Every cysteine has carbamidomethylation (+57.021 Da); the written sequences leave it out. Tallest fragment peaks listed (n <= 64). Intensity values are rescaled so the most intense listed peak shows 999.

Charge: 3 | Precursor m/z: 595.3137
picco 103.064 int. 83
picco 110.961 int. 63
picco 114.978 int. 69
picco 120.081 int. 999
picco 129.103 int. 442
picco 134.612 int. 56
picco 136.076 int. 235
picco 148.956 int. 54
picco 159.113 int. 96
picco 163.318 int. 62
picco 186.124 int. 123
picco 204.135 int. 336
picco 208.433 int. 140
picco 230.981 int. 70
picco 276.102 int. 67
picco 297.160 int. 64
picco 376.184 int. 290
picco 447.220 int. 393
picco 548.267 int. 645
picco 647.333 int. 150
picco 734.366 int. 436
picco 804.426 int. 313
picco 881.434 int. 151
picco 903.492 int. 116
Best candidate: GKVVYEAGVFSVTAGDGK
Match probability: 99%
Also possible: none in contention
Modifications: none | Molecular formula: C80H126N20O26 | Monoisotopic mass: 1782.9152 Da | Bond coverage: 9 of 17 | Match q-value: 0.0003 | Source protein: Dihydropyrimidinase (DPYS, Q14117) | Protein positions: 444-461 | Observed mass: 1782.919 Da | Stretches of unproven order: G1-K2, V3-G8, G15-D16, G17-K18
Fragment assignments:
picco 103.064 int. 83 <unassigned>
picco 110.961 int. 63 <unassigned>
picco 114.978 int. 69 <unassigned>
picco 120.081 int. 999 <Imm-F>
picco 129.103 int. 442 <y1-H2O>
picco 134.612 int. 56 <unassigned>
picco 136.076 int. 235 <Imm-Y>
picco 148.956 int. 54 <unassigned>
picco 159.113 int. 96 <unassigned>
picco 163.318 int. 62 <unassigned>
picco 186.124 int. 123 <b2>
picco 204.135 int. 336 <y2>
picco 208.433 int. 140 <unassigned>
picco 230.981 int. 70 <unassigned>
picco 276.102 int. 67 <unassigned>
picco 297.160 int. 64 <unassigned>
picco 376.184 int. 290 <y4>
picco 447.220 int. 393 <y5>
picco 548.267 int. 645 <y6>
picco 647.333 int. 150 <y7>
picco 734.366 int. 436 <y8>
picco 804.426 int. 313 <b8>
picco 881.434 int. 151 <y9>
picco 903.492 int. 116 <b9>

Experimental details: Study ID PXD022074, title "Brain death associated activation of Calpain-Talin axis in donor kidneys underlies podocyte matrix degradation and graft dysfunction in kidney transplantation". Organism of origin: Homo sapiens. Conditions of this sample: run type: fraction series; material: kidney cortex biopsy, pooled; fraction: gel slice 12. enzyme=trypsin. The instrument used was Q Exactive HF.